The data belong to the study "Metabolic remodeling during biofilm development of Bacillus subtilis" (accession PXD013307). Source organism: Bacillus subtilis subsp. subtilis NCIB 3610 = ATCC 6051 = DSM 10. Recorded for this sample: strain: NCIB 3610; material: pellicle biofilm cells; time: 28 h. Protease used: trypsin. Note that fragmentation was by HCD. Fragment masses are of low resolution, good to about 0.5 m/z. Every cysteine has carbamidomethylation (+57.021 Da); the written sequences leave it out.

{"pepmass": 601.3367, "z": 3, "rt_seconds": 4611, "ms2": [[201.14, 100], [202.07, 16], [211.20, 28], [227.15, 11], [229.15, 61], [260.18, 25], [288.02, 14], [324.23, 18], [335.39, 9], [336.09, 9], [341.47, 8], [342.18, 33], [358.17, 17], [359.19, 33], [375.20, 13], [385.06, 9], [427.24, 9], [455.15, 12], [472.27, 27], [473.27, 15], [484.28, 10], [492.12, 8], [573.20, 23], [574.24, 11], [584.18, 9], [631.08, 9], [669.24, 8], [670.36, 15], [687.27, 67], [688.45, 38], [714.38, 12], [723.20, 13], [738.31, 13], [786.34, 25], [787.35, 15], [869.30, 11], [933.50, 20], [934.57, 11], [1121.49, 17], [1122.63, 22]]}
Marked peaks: 288.02 = y2+ | 359.19 = y3+ | 472.27 = y4+ | 573.20 = y5+ | 687.27 = y6+ | 786.34 = y7+ | 933.50 = y8+ | 1121.49 = y10+ | 723.20 = y13++ | 229.15 = b2+ | 358.17 = b3+ | 455.15 = b4+ | 738.31 = b7+ | 869.30 = b8+ | 342.18 = y3-NH3+ | 669.24 = y6-H2O+ | 670.36 = y6-NH3+ | 201.14 = a2+ | 574.24 = y5+ isotope | 688.45 = y6+ isotope | 934.57 = y8+ isotope
Sequences that fit:
1. DLEPILGMFVNTLALR, medium
2. DLEPIIGMFVNTLAIR, very low
Leucine and isoleucine cannot be told apart here.
Neutral mass: 1800.988 Da